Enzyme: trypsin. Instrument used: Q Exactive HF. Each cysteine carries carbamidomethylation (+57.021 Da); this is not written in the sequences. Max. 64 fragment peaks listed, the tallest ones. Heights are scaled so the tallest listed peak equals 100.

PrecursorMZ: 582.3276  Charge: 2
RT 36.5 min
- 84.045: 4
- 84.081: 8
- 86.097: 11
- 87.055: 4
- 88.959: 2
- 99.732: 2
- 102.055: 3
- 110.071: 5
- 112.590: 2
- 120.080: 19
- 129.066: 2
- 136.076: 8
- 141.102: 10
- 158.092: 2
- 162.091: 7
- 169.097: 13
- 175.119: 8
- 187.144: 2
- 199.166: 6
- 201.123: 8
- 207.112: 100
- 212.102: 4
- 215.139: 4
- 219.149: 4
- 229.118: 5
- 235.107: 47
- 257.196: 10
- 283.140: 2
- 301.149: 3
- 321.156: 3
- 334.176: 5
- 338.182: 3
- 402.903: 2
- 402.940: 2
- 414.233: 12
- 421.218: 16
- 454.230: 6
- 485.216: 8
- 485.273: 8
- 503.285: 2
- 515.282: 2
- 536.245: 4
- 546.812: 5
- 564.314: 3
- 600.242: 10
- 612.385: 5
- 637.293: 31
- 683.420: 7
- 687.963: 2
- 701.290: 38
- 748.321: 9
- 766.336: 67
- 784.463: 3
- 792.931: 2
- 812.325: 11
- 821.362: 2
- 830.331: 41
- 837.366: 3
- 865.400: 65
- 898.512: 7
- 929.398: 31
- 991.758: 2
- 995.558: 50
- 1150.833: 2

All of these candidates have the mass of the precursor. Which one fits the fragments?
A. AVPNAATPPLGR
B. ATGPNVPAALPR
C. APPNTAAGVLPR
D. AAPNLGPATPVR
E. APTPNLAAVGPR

C. Per candidate, the matched b and y ions number 2 for A, 2 for B, 8 for C, 2 for D and 5 for E.

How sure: very strong
What each peak is: 86.097: Imm-L/I, 87.055: Imm-N, 141.102: a2, 158.092: y1-NH3, 169.097: b2, 175.119: y1, 546.812: y11^2, 612.385: y6, 683.420: y7, 784.463: y8, 898.512: y9, 995.558: y10
Apparently also in the isolation window: SFVETDM(ox)YR/2 at m/z 582.25, with 235.107: b2, 334.176: b3, 338.182: y2, 485.216: y3, 600.242: y4, 701.290: y5, 830.331: y6, 929.398: y7